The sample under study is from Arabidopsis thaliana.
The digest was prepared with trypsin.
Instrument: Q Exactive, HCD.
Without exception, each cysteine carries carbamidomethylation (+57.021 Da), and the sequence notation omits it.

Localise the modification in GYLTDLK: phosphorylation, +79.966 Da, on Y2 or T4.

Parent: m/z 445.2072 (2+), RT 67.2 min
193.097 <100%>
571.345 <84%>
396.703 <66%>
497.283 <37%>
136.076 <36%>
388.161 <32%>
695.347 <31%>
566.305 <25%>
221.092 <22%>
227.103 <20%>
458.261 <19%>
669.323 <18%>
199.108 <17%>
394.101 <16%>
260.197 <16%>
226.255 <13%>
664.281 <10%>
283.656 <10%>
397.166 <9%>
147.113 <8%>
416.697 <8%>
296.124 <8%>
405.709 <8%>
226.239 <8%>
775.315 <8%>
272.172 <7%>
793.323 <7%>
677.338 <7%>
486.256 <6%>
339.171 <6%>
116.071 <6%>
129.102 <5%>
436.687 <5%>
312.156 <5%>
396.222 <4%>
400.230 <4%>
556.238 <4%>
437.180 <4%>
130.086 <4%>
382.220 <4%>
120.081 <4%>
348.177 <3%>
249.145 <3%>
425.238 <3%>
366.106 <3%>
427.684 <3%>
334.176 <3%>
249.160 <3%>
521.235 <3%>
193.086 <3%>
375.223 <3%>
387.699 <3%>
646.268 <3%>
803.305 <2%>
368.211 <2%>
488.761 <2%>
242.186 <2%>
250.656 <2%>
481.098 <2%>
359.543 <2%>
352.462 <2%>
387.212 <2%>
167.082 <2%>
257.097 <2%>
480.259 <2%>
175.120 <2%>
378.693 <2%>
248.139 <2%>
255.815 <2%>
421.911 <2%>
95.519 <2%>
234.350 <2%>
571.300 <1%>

The signal assigned to b2 at 221.092, y4 at 556.238 and y5 at 669.323 is compatible with T4 and not with Y2. The modification resides on T4; written in full, GYLT[Phospho]DLK.

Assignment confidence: 99%
Fragment annotation:
  129.10 y1-H2O
  130.09 y1-NH3
  136.08 imm. Y
  147.11 y1
  193.10 a2
  221.09 b2
  242.19 y2-H2O
  260.20 y2
  334.18 b3
  375.22 y3
  396.22 p-H3PO4 2+
  416.70 y6 2+
  458.26 y4-H3PO4
  556.24 y4
  571.35 y5-H3PO4
  669.32 y5